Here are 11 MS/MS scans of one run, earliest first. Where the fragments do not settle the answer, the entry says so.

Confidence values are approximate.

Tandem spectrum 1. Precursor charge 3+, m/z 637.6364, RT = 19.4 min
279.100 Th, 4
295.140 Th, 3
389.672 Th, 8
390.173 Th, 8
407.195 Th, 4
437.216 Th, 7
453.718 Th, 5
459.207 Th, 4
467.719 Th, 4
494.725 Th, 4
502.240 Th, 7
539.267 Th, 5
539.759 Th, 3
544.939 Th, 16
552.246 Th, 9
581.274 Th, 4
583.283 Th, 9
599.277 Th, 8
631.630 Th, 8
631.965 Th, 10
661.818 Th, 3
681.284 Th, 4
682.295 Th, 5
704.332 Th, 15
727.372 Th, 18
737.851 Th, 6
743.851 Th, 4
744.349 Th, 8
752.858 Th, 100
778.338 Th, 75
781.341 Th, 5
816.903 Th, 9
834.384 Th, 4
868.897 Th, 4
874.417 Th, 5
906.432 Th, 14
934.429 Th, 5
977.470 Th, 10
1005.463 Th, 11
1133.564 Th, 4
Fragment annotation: none made
Best candidate: unknown

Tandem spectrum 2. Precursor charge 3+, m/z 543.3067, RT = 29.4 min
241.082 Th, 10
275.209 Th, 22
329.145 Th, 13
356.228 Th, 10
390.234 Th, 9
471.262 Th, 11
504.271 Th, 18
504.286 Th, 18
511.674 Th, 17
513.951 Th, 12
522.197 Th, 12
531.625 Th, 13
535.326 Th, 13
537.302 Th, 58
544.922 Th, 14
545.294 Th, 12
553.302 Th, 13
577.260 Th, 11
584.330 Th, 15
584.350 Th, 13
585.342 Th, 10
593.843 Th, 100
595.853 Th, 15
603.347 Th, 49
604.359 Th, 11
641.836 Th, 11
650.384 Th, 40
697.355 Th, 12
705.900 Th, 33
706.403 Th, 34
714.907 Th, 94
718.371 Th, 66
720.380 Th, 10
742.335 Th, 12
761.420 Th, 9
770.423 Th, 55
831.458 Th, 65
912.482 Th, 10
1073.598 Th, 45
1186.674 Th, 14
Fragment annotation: y2 275.21 | y3 390.23 | y6 603.35 | y7 718.37 | y8 831.46 | y10 1073.60 | y10++ 537.30 | y11 1186.67 | y11++ 593.84 | y12++ 650.38 | y13++ 714.91 | b3 329.15 | y6-H2O 585.34 | y13-H2O++ 705.90 | y14-NH3++ 770.42 | b9-H2O++ 504.29 | internal-IGK(+57.02) 356.23 | y13-H2O++ isotope 706.40
Best candidate: AQEIIGK(+57.02)LDVGGDKK
Match confidence: 0.75
Also possible: other 0.25

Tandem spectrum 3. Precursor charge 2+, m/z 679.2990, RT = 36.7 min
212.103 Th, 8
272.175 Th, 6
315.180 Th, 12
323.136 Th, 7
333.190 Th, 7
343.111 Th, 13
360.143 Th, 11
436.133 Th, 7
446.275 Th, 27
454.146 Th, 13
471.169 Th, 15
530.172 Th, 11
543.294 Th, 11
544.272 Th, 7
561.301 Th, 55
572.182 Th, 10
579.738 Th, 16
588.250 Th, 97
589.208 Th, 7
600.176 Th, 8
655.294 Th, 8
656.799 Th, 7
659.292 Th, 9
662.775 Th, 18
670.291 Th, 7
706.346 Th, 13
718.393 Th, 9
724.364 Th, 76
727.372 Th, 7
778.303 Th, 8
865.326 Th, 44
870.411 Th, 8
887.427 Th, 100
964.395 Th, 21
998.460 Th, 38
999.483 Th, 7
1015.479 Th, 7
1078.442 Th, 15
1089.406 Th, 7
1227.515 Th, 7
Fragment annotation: y3 333.19 | y4 446.28 | y5 561.30 | y6 724.36 | y7 887.43 | y8 1015.48 | b3 343.11 | b4 471.17 | y3-H2O 315.18 | y5-H2O 543.29 | y5-NH3 544.27 | y6-H2O 706.35 | y7-NH3 870.41 | y8-NH3 998.46 | b4-NH3 454.15 | precursor-H2O++ 670.29
Best candidate: N(-17.03)NMQYYDISAR
Match confidence: 0.30
Also possible: NN(-17.03)MQYYDISAR 0.30; NNMQ(-17.03)YYDISAR 0.10; other 0.30

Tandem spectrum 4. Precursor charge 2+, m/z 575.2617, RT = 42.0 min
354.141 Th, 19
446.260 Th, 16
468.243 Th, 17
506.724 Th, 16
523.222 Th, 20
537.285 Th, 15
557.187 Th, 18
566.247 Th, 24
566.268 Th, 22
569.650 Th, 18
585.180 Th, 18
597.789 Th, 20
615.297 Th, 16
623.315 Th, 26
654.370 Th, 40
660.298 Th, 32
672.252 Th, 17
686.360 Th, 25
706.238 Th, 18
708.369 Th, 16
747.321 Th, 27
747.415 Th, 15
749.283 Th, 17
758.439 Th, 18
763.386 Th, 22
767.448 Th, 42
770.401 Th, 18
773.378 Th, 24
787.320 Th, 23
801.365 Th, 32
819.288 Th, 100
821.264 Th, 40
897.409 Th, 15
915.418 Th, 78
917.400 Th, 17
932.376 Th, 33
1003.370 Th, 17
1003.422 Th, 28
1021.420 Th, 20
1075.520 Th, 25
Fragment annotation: y4 468.24 | y6 686.36 | y7 801.37 | y8 915.42 | b7 819.29 | b8 932.38 | b9 1003.42 | y8-H2O 897.41 | precursor-H2O++ 566.25
Best candidate: AYNDAFDIAK, carrying a sodium ion in place of a proton (+21.982 Da) at an undetermined site
Match confidence: 0.90
Also possible: none

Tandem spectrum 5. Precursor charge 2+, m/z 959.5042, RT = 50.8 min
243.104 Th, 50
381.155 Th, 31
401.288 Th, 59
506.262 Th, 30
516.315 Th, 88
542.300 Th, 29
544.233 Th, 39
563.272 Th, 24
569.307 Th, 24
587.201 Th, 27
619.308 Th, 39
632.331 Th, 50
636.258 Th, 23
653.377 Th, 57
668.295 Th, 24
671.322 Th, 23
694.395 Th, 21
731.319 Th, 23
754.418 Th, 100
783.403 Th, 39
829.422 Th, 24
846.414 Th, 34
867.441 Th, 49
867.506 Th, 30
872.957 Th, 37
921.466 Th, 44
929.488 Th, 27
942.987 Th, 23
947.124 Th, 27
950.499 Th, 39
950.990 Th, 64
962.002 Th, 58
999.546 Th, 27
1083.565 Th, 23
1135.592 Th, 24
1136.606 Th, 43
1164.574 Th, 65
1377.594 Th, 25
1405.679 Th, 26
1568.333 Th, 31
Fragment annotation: y3 401.29 | y4 516.32 | y5 653.38 | y6 754.42 | y7 867.51 | y9 1135.59 | y10++ 632.33 | y14++ 867.44 | b7 783.40 | b10 1164.57 | precursor-H2O++ 950.50 | precursor-NH3++ 950.99
Best candidate: ALNQIDQHMITHDVLR(+14.02)
Match confidence: 0.55
Also possible: ALNQIDQHMITHD(+14.02)VLR 0.30; other 0.15

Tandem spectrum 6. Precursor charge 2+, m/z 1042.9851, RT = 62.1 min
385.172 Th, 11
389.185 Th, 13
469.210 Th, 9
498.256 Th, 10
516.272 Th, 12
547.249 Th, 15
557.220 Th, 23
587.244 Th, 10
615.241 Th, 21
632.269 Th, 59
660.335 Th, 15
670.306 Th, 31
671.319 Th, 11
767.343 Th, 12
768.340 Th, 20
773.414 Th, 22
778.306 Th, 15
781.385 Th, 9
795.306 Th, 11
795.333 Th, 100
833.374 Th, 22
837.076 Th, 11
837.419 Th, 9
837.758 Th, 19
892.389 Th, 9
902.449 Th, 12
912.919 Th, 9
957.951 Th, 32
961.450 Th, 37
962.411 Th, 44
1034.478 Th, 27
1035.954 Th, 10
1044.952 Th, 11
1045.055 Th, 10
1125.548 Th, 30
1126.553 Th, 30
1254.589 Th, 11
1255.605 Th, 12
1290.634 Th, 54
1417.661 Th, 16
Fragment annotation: y4 547.25 | y5 660.34 | y6 773.41 | y7 902.45 | y10 1290.63 | y14++ 912.92 | y15++ 961.45 | b3 389.19 | b5 632.27 | b6 795.33 | b7 892.39 | b5-NH3 615.24 | b6-NH3 778.31 | a6 767.34 | precursor-NH3++ 1034.48
Best candidate: YPQNEYPYQQ(+0.98)LIEENR
Match confidence: 0.95
Also possible: none
Precursor mass error: +3.3 ppm
Matched intensity: 50%
Residues the ladder does not order: N4-E5, Y8-Q9, E13-R16

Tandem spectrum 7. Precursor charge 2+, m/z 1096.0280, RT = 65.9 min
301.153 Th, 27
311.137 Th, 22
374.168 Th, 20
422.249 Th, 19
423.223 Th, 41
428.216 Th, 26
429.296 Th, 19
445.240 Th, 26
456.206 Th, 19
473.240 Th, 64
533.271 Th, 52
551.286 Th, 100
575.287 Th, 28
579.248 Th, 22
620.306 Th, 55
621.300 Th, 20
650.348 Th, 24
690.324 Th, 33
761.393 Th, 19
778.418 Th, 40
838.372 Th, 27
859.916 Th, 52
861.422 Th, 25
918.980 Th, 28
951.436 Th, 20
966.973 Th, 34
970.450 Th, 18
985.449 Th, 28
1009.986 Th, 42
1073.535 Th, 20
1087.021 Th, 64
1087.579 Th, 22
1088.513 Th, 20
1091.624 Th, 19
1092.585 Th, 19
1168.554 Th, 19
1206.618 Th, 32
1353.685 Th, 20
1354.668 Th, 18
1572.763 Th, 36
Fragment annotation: y3 423.22 | y4 551.29 | y5 650.35 | y6 778.42 | y9 1206.62 | y10 1353.69 | y13++ 859.92 | y16++ 1009.99 | b4 374.17 | b5 473.24 | b6 620.31 | b8 838.37 | b9 985.45 | y4-H2O 533.27 | y6-NH3 761.39 | b5-NH3 456.21 | a5 445.24 | precursor-H2O++ 1087.02 | internal-SNV 301.15
Best candidate: ATSNVFSMFDQK(+57.02)QVQEFK
Match confidence: 0.70
Also possible: ATSNVFSMFD(+57.02)QKQVQEFK 0.05; other 0.25

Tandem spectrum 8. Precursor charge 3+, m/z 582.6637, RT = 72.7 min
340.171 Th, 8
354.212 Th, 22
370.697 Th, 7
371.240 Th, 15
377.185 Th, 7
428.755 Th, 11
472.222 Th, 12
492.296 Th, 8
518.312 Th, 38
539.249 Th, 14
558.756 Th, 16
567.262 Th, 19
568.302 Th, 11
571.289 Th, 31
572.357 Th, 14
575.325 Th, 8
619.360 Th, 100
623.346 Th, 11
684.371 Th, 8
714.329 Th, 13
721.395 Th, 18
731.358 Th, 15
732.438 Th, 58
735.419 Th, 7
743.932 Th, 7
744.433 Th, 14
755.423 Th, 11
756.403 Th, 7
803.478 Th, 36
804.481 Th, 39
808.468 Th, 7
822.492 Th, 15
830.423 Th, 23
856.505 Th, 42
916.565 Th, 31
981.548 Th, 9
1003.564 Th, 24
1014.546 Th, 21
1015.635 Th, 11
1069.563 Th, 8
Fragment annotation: y3 371.24 | y4 518.31 | y5 619.36 | y6 732.44 | y7 803.48 | y8 916.57 | y9 1015.64 | y13++ 743.93 | b5 568.30 | b6 731.36 | b7 830.42 | b9 1014.55 | y3-NH3 354.21 | y13-NH3++ 735.42 | b3-NH3 340.17 | b6-NH3 714.33 | internal-NYV 377.19 | internal-PPNY 472.22 | internal-PPNYV 571.29 | internal-PPNYVL 684.37
Best candidate: MKPPNYVLAITFPVR
Match confidence: 0.99
Also possible: none
Precursor mass error: -0.3 ppm
Matched intensity: 61%
Cleavage: one end was not made by the enzyme
Residues the ladder does not order: M1-K2, P3-N5, P13-R15

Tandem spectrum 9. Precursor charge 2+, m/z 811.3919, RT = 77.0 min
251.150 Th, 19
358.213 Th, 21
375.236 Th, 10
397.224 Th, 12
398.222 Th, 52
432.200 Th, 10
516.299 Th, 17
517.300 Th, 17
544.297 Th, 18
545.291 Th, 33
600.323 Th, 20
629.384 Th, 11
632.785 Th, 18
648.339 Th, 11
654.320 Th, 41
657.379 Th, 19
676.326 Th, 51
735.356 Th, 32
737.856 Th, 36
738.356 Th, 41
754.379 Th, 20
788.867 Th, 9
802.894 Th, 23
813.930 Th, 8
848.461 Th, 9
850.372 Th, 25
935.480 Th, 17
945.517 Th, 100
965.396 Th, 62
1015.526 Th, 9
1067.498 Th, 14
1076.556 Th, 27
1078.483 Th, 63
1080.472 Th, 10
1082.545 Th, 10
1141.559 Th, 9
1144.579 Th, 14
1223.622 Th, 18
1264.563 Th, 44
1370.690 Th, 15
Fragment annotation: none made
Best candidate: no confident match

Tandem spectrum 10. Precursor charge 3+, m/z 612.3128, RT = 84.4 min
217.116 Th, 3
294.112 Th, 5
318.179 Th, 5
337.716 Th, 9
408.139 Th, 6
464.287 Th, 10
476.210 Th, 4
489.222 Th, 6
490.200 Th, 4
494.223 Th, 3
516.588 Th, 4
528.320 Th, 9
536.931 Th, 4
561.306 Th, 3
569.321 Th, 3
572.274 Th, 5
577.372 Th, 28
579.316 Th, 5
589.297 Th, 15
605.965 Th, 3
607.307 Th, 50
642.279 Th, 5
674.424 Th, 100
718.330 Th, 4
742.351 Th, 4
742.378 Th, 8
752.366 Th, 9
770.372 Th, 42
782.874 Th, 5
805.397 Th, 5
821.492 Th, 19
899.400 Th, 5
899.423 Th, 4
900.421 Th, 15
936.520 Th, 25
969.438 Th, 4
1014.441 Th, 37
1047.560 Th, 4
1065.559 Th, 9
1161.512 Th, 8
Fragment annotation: y4 464.29 | y5 577.37 | y6 674.42 | y6++ 337.72 | y7 821.49 | y8 936.52 | y9 1065.56 | b4 494.22 | b5 607.31 | b6 770.37 | b7 899.42 | b8 1014.44 | b9 1161.51 | y9-H2O 1047.56 | b4-H2O 476.21 | b5-H2O 589.30 | b6-H2O 752.37 | a5 579.32 | a6 742.38 | internal-LFG 318.18 | internal-YED 408.14 | internal-PLFGL 528.32
Best candidate: KYN(+0.98)SLYEDFPLFGLK
Match confidence: 0.95
Also possible: none
Precursor mass error: -1.3 ppm
Matched intensity: 83%
Residues the ladder does not order: K1-S4, F12-K15

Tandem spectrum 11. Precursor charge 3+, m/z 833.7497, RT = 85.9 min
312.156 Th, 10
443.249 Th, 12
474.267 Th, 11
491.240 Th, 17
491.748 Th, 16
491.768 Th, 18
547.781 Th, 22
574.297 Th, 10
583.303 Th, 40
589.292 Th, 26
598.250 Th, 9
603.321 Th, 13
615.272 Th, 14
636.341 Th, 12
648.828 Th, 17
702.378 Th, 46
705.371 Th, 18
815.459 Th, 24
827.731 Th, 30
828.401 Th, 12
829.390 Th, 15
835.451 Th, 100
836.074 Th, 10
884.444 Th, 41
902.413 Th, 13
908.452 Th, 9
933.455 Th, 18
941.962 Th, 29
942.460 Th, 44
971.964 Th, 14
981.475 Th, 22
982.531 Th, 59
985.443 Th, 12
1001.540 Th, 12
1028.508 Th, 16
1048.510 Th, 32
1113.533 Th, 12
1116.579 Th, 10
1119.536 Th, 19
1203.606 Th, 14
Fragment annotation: none made
Best candidate: none found

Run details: The sample analysed here came from Adineta vaga. Sample conditions: material: whole animal soluble protein extract. Peptides were produced with trypsin as the protease. Note that the instrument was timsTOF Pro.